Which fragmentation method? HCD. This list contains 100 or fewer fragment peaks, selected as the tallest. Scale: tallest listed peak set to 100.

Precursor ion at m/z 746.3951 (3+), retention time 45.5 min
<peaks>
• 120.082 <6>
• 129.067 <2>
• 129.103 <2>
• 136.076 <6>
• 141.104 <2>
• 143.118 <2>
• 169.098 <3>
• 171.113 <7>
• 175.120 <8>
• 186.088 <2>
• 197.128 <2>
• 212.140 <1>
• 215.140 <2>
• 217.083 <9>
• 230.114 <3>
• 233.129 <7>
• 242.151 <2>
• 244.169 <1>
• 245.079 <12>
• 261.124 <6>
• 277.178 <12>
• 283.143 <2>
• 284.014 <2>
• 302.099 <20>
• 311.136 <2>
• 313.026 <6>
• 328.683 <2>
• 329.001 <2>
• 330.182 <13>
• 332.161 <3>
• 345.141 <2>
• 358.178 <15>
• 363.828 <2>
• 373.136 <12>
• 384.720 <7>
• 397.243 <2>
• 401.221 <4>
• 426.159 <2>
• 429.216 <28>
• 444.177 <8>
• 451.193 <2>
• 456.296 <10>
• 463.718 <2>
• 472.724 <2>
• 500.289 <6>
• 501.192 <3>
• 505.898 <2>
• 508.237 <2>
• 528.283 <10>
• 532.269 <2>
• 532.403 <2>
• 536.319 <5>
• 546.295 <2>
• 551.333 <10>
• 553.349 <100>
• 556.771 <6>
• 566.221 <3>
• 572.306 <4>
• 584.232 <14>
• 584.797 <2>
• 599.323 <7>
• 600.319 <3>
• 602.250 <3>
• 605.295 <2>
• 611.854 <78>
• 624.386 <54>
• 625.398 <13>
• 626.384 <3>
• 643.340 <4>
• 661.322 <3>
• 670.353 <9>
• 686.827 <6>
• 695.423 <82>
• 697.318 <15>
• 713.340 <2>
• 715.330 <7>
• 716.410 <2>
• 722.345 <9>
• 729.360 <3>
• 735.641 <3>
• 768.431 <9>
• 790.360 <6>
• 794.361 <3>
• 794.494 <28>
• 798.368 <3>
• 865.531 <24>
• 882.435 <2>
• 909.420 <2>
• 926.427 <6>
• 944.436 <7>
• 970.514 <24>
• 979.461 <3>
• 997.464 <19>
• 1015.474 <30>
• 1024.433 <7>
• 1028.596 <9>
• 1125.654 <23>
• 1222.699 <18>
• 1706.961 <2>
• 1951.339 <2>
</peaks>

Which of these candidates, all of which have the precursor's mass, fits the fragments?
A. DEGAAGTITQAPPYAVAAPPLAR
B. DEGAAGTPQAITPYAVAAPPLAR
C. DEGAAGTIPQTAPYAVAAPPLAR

A, namely DEGAAGTITQAPPYAVAAPPLAR. The counts of b and y ions that match are 21 for A, 16 for B and 17 for C.

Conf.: 99%
Ions assigned: [(175.120, "y1"), (456.296, "y4"), (553.349, "y5"), (277.178, "y5²⁺"), (624.386, "y6"), (695.423, "y7"), (794.494, "y8"), (865.531, "y9"), (1028.596, "y10"), (1125.654, "y11"), (1222.699, "y12"), (611.854, "y12²⁺"), (245.079, "b2"), (302.099, "b3"), (373.136, "b4"), (444.177, "b5"), (501.192, "b6"), (602.250, "b7"), (715.330, "b8"), (944.436, "b10"), (1015.474, "b11"), (536.319, "y5-NH3"), (426.159, "b5-H2O"), (584.232, "b7-H2O"), (697.318, "b8-H2O"), (798.368, "b9-H2O"), (926.427, "b10-H2O"), (997.464, "b11-H2O"), (217.083, "a2"), (345.141, "a4"), (129.067, "int. GA"), (141.104, "int. AP-CO"), (143.118, "int. AV-CO"), (169.098, "int. AP"), (171.113, "int. AV"), (197.128, "int. TI-H2O"), (215.140, "int. TI"), (230.114, "int. TQ"), (233.129, "int. PY-CO"), (242.151, "int. AVA"), (261.124, "int. PY"), (332.161, "int. PYA"), (358.178, "int. PPY"), (429.216, "int. APPY"), (528.283, "int. PPYAV"), (599.323, "int. PPYAVA"), (136.076, "imm(Y)")]